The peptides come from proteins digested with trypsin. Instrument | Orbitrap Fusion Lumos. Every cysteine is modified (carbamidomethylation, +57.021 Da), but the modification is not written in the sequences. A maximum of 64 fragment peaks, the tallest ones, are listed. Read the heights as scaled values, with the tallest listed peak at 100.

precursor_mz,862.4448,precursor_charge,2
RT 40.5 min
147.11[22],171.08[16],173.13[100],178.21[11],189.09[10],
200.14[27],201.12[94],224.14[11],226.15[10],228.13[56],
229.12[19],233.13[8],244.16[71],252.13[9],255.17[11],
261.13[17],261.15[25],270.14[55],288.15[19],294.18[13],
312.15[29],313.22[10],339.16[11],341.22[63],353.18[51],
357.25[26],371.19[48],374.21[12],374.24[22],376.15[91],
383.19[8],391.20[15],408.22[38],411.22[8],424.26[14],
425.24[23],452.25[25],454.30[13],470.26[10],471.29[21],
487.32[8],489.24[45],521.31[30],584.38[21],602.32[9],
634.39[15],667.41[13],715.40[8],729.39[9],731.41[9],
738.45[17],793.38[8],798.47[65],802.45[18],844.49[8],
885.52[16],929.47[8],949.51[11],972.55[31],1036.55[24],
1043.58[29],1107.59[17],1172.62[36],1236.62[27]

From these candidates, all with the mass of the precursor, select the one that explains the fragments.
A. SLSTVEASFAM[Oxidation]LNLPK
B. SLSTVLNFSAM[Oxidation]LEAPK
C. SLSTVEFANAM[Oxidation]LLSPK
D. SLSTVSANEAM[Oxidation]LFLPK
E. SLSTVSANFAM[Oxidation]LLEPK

Answer: A, SLSTVEASFAM[Oxidation]LNLPK. The number of matched b and y ions is 13 for A, 7 for B, 6 for C, 6 for D and 5 for E.

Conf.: secure, 99%
What each peak is: 173.13 a2 | 201.12 b2 | 244.16 y2 | 341.22 int(LNL) | 270.14 b3-H2O | 371.19 b4-H2O | 1172.62 y11-CH4SO | 972.55 y9-CH4SO | 1043.58 y10-CH4SO | 1236.62 y11 | 357.25 y3 | 1036.55 y9 | 147.11 y1 | 584.38 y5 | 471.29 y4 | 288.15 b3 | 802.45 y7 | 738.45 y7-CH4SO | 1107.59 y10 | 885.52 y8-CH4SO | 667.41 y6-CH4SO | 949.51 y8 | 226.15 y2-H2O | 470.26 b5-H2O | 731.41 y6